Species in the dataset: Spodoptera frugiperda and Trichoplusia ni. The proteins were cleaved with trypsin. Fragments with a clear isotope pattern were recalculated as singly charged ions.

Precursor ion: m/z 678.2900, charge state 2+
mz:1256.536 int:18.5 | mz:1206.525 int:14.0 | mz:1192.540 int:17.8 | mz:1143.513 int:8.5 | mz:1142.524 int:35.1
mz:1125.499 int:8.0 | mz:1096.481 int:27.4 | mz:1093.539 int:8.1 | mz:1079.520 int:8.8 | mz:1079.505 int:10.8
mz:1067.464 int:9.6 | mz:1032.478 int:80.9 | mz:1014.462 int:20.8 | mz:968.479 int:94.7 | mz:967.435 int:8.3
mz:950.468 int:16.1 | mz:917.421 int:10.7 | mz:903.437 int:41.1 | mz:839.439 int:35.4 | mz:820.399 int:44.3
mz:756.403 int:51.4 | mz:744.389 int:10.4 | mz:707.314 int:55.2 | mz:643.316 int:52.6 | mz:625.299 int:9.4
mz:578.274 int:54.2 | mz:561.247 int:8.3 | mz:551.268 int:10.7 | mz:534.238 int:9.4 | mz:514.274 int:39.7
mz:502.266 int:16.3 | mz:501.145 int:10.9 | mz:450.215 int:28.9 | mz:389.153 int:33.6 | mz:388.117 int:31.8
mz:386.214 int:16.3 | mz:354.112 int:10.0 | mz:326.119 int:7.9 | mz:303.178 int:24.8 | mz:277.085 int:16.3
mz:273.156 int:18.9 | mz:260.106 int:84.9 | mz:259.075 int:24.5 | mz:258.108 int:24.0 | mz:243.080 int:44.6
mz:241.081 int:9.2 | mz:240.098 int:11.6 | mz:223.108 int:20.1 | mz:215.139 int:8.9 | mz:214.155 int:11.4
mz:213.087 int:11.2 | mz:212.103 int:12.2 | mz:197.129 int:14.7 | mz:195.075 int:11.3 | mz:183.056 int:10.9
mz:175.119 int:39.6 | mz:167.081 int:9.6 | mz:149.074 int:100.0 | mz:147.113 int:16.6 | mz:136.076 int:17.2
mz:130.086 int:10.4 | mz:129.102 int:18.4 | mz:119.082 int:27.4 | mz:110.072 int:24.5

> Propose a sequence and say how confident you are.
MQEM[+15.9949]LEQM[+15.9949]QR
Chance of being right: 99%

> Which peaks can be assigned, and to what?
- 175.12: y1
- 303.18: y2
- 450.22: y3
- 578.27: y4
- 707.31: y5
- 820.40: y6
- 967.44: y7
- 1096.48: y8
- 260.11: b2
- 389.15: b3
- 386.21: y3-CH4SO
- 514.27: y4-CH4SO
- 561.25: y4-NH3
- 643.32: y5-CH4SO
- 756.40: y6-CH4SO
- 903.44: y7-CH4SO
- 1032.48: y8-CH4SO
- 1206.53: y9-H2O
- 243.08: b2-NH3